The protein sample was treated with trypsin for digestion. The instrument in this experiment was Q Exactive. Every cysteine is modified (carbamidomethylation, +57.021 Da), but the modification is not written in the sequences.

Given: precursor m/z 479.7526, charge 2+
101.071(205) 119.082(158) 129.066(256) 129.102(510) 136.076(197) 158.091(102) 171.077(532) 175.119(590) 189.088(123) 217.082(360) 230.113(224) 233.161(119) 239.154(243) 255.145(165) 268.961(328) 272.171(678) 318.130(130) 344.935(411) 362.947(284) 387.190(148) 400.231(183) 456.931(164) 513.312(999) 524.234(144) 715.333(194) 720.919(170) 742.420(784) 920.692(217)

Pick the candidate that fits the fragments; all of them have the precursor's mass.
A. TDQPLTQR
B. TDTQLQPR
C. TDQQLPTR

Option: B; peptide: TDTQLQPR. The b and y ion matches total 3 for A, 7 for B and 3 for C.

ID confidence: 99%
Assigned peaks:
101.07 → imm(Q)
158.09 → y1-NH3
175.12 → y1
189.09 → a2
217.08 → b2
230.11 → int(TQ)
255.15 → y2-NH3
272.17 → y2
318.13 → b3
400.23 → y3
513.31 → y4
742.42 → y6